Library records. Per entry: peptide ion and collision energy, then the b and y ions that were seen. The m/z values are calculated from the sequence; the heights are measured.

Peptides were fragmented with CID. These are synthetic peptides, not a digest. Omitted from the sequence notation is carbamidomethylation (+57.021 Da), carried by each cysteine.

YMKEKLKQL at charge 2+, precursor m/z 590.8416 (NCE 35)
```text
260.160 <13.00%> = y2
295.111 <7.00%> = b2
388.255 <14.00%> = y3
423.206 <4.00%> = b3
443.790 <68.02%> = y7^2
461.265 <13.00%> = b7^2
501.340 <11.00%> = y4
509.310 <27.00%> = y8^2
525.294 <100.00%> = b8^2
552.249 <21.00%> = b4
629.434 <22.00%> = y5
680.344 <8.00%> = b5
758.477 <38.99%> = y6
793.428 <21.00%> = b6
886.572 <52.98%> = y7
921.523 <37.01%> = b7
1017.612 <2.00%> = y8
```

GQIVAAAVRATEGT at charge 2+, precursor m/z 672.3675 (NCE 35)
```text
299.171 <16.44%> = b3
306.130 <19.18%> = y3
367.196 <1.37%> = y7^2
398.240 <16.44%> = b4
407.177 <9.59%> = y4
433.764 <5.48%> = b9^2
438.233 <2.74%> = y9^2
469.277 <23.29%> = b5
473.751 <1.37%> = y10^2
478.214 <20.54%> = y5
519.806 <9.59%> = b11^2
523.285 <10.96%> = y11^2
540.314 <34.25%> = b6
579.828 <4.11%> = y12^2
584.328 <100.00%> = b12^2
611.351 <39.72%> = b7
612.838 <100.00%> = b13^2
634.315 <63.04%> = y6
643.857 <8.22%> = y13^2
710.420 <52.05%> = b8
733.384 <50.68%> = y7
804.421 <47.95%> = y8
866.521 <56.15%> = b9
875.458 <42.46%> = y9
937.558 <31.52%> = b10
946.495 <41.09%> = y10
1038.605 <87.70%> = b11
1045.564 <23.29%> = y11
1158.648 <6.85%> = y12
1167.648 <21.92%> = b12
1224.670 <2.74%> = b13
```

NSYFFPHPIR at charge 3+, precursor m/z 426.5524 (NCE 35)
```text
202.082 <10.30%> = b2
261.661 <2.94%> = y4^2
310.187 <5.88%> = y5^2
365.146 <7.35%> = b3
383.722 <11.77%> = y6^2
385.256 <2.94%> = y3
457.256 <66.16%> = y7^2
538.787 <100.00%> = y8^2
582.303 <17.65%> = y9^2
619.367 <2.94%> = y5
```

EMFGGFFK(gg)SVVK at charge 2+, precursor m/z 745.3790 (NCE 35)
```text
246.181 <11.00%> = y2
261.090 <10.00%> = b2
345.250 <5.00%> = y3
408.159 <4.00%> = b3
411.248 <2.00%> = y6^2
432.282 <41.99%> = y4
465.180 <2.00%> = b4
513.293 <5.00%> = y8^2
522.202 <3.00%> = b5
529.742 <4.00%> = b8^2
541.803 <18.99%> = y9^2
573.258 <3.00%> = b9^2
615.338 <100.00%> = y10^2
622.792 <15.00%> = b10^2
669.270 <15.00%> = b6
672.326 <16.00%> = b11^2
674.420 <42.99%> = y5
680.858 <15.00%> = y11^2
816.339 <7.00%> = b7
821.488 <62.99%> = y6
968.556 <22.00%> = y7
1025.578 <26.00%> = y8
1058.476 <18.99%> = b8
1082.599 <45.00%> = y9
1145.508 <4.00%> = b9
1229.668 <22.00%> = y10
1244.577 <6.00%> = b10
1343.645 <18.99%> = b11
```

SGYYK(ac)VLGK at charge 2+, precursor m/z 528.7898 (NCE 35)
```text
204.134 <39.99%> = y2
308.124 <24.00%> = b3
317.218 <31.01%> = y3
375.231 <8.00%> = y6^2
416.287 <28.00%> = y4
427.226 <3.00%> = b7^2
455.737 <1.00%> = b8^2
456.763 <100.00%> = y7^2
471.187 <16.00%> = b4
485.274 <6.00%> = y8^2
586.392 <49.00%> = y5
641.293 <17.00%> = b5
740.361 <29.00%> = b6
749.456 <96.00%> = y6
853.445 <81.01%> = b7
910.467 <15.00%> = b8
912.519 <10.00%> = y7
969.540 <3.00%> = y8
```

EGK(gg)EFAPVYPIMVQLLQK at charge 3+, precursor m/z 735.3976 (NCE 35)
```text
275.171 <9.00%> = y2
388.255 <9.00%> = y3
429.209 <2.00%> = b3
430.257 <3.00%> = y7^2
486.799 <2.00%> = y8^2
501.340 <18.01%> = y4
535.326 <100.00%> = y9^2
558.252 <2.00%> = b4
568.275 <13.00%> = b9^2
616.857 <54.00%> = y10^2
629.398 <15.00%> = y5
673.343 <14.00%> = b11^2
705.320 <4.00%> = b5
714.918 <13.00%> = y12^2
728.466 <17.00%> = y6
750.436 <4.00%> = y13^2
776.357 <22.00%> = b6
788.397 <8.00%> = b13^2
852.427 <11.00%> = b14^2
859.507 <28.00%> = y7
873.410 <3.00%> = b7
888.492 <3.00%> = y15^2
908.969 <7.00%> = b15^2
965.511 <11.00%> = b16^2
972.479 <20.00%> = b8
1029.540 <32.01%> = b17^2
1069.644 <33.01%> = y9
1135.542 <26.00%> = b9
1232.595 <2.00%> = b10
```

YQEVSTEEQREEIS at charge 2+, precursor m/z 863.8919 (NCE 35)
```text
292.129 <7.00%> = b2
421.172 <7.00%> = b3
520.240 <8.00%> = b4
607.272 <2.00%> = b5
625.786 <1.00%> = b10^2
633.320 <9.00%> = y5
690.307 <8.00%> = b11^2
708.320 <2.00%> = b6
718.331 <2.00%> = y12^2
754.829 <85.01%> = b12^2
761.379 <18.01%> = y6
811.371 <100.00%> = b13^2
837.362 <4.00%> = b7
890.421 <8.00%> = y7
966.405 <3.00%> = b8
1019.464 <6.00%> = y8
1094.464 <4.00%> = b9
1120.512 <9.00%> = y9
1207.544 <23.00%> = y10
1250.565 <6.00%> = b10
1306.612 <8.00%> = y11
1379.607 <5.00%> = b11
1435.655 <9.00%> = y12
1508.650 <6.00%> = b12
```

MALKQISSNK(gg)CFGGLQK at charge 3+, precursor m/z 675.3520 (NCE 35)
```text
203.085 <4.00%> = b2
223.142 <1.00%> = y4^2
275.171 <8.00%> = y2
316.169 <16.00%> = b3
325.187 <3.00%> = y6^2
343.207 <2.00%> = b6^2
386.723 <5.00%> = b7^2
388.255 <7.00%> = y3
405.202 <7.00%> = y7^2
430.239 <3.00%> = b8^2
444.264 <13.00%> = b4
445.277 <22.00%> = y4
487.260 <10.00%> = b9^2
502.298 <54.98%> = y5
526.271 <56.98%> = y8^2
572.323 <26.00%> = b5
583.293 <43.99%> = y9^2
608.329 <62.01%> = b10^2
626.809 <34.01%> = y10^2
649.367 <72.02%> = y6
670.325 <1.00%> = y11^2
685.407 <46.00%> = b6
688.345 <15.00%> = b11^2
726.867 <26.00%> = y12^2
761.879 <14.00%> = b12^2
772.439 <34.01%> = b7
790.390 <5.00%> = b13^2
790.896 <25.00%> = y13^2
809.397 <100.00%> = y7
818.900 <18.01%> = b14^2
854.944 <46.00%> = y14^2
859.471 <14.00%> = b8
875.442 <31.01%> = b15^2
911.486 <36.01%> = y15^2
939.472 <54.98%> = b16^2
947.004 <36.01%> = y16^2
973.514 <14.00%> = b9
1051.535 <9.00%> = y8
1165.578 <4.00%> = y9
1215.651 <2.00%> = b10
1252.610 <4.00%> = y10
1339.642 <2.00%> = y11
```